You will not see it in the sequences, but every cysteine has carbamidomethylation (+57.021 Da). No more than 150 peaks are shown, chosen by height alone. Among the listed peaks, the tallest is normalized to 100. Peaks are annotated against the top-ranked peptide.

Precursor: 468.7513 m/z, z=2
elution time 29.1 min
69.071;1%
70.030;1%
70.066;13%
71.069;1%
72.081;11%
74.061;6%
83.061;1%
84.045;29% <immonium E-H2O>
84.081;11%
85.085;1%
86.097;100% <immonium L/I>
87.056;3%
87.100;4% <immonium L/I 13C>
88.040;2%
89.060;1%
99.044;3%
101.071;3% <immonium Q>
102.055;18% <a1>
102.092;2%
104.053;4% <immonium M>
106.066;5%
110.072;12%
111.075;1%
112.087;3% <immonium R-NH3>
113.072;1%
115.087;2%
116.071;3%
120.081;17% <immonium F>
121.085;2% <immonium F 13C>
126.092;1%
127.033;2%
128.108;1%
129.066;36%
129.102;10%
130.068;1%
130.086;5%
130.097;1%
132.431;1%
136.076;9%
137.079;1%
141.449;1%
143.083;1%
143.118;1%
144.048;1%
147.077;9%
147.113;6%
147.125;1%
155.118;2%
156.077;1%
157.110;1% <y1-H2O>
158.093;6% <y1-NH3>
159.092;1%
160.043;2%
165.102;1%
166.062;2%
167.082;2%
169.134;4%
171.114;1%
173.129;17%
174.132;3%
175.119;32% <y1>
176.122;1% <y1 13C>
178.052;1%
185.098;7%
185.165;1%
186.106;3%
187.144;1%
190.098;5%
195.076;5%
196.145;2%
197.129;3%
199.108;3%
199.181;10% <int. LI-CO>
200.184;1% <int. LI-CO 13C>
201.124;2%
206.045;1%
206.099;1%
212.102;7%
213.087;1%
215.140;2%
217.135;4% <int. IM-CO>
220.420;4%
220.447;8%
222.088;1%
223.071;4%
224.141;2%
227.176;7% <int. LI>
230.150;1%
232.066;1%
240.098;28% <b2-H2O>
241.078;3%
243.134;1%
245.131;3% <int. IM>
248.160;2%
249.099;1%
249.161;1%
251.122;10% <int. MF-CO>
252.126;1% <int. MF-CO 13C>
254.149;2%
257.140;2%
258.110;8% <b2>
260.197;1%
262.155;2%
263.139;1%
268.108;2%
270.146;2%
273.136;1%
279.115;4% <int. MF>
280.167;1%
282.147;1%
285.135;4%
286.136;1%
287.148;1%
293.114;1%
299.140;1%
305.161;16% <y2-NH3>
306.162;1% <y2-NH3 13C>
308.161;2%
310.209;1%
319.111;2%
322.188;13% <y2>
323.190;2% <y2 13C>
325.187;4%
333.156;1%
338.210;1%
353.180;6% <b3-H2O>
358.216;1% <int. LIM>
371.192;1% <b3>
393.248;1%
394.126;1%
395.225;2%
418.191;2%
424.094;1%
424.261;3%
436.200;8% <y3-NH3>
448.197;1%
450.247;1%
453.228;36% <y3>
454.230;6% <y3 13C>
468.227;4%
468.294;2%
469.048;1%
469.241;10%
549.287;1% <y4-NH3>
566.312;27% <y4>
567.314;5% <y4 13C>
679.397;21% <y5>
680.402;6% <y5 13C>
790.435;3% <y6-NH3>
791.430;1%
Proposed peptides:
#1 EQLIMFR (99%)
Modifications: none
Formula: C42H69N11O11S
Monoisotopic mass: 935.4899 Da
Precursor error: -1.9 ppm
Share of listed intensity explained: 57%
Cleavages seen: 5 of 6
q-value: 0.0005
Protein: HECT-type E3 ubiquitin transferase (PF3D7_0826100, Q8IB94)
Organism: Plasmodium falciparum
Neutral mass: 935.488 Da

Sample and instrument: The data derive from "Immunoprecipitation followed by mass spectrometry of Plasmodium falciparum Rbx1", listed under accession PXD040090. Sample origin: Plasmodium falciparum 3D7. Sample details: genotype: episomal PfRbx1-myc expression; treatment: Myc-Trap immunoprecipitation; extract: anti-Myc immunoprecipitate eluate. Enzyme: trypsin. MS2 spectra: HCD, acquired on Q Exactive HF.